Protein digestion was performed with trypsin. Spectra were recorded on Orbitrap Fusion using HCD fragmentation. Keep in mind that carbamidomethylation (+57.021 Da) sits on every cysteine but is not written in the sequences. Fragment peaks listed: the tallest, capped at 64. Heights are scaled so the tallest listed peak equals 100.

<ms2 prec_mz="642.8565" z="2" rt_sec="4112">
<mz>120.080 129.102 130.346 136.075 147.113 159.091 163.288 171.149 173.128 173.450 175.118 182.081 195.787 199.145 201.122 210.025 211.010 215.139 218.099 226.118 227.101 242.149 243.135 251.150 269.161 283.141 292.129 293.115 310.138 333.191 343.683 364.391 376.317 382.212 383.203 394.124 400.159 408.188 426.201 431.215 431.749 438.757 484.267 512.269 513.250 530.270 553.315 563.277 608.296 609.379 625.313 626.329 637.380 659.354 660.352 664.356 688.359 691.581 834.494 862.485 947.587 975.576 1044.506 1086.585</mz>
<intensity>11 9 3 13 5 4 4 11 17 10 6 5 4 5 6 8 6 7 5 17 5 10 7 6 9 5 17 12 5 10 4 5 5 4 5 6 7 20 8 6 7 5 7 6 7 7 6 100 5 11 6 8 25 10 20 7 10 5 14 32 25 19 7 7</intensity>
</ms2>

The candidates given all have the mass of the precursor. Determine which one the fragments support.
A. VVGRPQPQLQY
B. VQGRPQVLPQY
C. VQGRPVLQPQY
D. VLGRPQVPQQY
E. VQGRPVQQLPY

Answer: A
Matching the b and y ions to the spectrum gives 8 for A, 3 for B, 4 for C, 3 for D and 2 for E.

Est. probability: 0.99
Identified fragments: 862.49 is b8 | 947.59 is a9 | 637.38 is b6 | 975.58 is b9 | 292.13 is y2-H2O | 834.49 is a8 | 136.08 is imm(Y) | 293.12 is y2-NH3 | 171.15 is a2 | 431.75 is b8++ | 1086.59 is y9 | 310.14 is y2 | 182.08 is y1 | 199.15 is b2